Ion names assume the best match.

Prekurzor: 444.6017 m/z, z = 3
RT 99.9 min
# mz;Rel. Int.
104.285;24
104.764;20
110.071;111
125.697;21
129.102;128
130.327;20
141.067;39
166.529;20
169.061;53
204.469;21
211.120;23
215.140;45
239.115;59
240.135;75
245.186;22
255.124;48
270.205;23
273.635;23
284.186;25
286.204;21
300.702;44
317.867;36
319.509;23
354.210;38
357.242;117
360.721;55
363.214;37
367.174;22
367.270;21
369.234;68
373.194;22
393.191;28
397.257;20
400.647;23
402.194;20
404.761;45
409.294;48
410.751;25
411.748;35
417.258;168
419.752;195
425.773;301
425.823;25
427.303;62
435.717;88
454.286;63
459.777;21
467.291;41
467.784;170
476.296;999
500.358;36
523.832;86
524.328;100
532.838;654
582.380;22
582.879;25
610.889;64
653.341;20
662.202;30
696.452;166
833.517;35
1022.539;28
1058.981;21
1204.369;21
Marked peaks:
  245.19 y2
  500.36 y4
  357.24 y6(2+)
  425.77 y7(2+)
  476.30 y8(2+)
  532.84 y9(2+)
  582.38 y10(2+)
  610.89 y11(2+)
  169.06 b2
  696.45 y6-17
  833.52 y7-17
  417.26 y7-17(2+)
  467.29 y8-18(2+)
  467.78 y8-17(2+)
  523.83 y9-18(2+)
  524.33 y9-17(2+)
  141.07 a2
  240.14 a3
  211.12 internal TH-28
  215.14 internal LT
  239.12 internal TH
  110.07 immonium H
  582.88 y10(2+)+i
Plausible peptides:
1) (-17.03)-QGVLTHGRVRLL (99%)
Monoisotopic mass: 1330.7834 Da
Bonds covered: 8 of 11
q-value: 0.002
Source protein: Small ribosomal subunit protein eS6 (RPS6, P62753)
Protein positions: 65-76
Protein's organism: Homo sapiens
Precursor neutral mass: 1330.783 Da

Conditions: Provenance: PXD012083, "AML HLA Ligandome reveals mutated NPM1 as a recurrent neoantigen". The sample material stems from Homo sapiens. Experimental condition: material: peripheral blood mononuclear cells; clinical group: acute myeloid leukemia; extract: HLA-bound peptides (immunoprecipitation). No enzymatic digestion preceded the measurement of these peptides. Ions fragmented via HCD.